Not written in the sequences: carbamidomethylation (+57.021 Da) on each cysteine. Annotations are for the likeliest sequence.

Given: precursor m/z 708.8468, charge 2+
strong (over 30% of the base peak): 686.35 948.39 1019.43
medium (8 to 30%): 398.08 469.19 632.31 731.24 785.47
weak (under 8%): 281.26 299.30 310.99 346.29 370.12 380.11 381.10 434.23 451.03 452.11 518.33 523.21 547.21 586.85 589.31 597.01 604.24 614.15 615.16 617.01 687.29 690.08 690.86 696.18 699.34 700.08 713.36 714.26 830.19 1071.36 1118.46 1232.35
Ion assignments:
ion	m/z
y3	346.29
y5	518.33
y6	589.31
y7	686.35
y8	785.47
y9	948.39
y10	1019.43
y11	1118.46
b4	398.08
b5	469.19
b6	632.31
b7	731.24
b3-H2O	281.26
b4-H2O	380.11
b5-H2O	451.03
b5-NH3	452.11
b6-H2O	614.15
b7-H2O	713.36
a4	370.12
precursor-H2O 2+	700.08
y7 13C	687.29
Possible peptides:
#1 SPNVAYVPAGDNGR: almost certain
PTMs: none | Chemical formula: C60H93N19O21 | Calculated mass: 1415.6793 Da | Precursor error: -0.2 ppm | Matched intensity: 89% | Bond coverage: 8 of 13 | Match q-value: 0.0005

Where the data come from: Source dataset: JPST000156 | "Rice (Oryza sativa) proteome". The biological source of the sample is Oryza sativa. Sample conditions: material: undifferentiated cultured cells; extract: tryptic digest; fraction: SCX fraction 1. Proteins were subjected to digestion with trypsin. Acquisition instrument: LTQ Orbitrap. Fragment masses are of low resolution, good to about 0.5 m/z.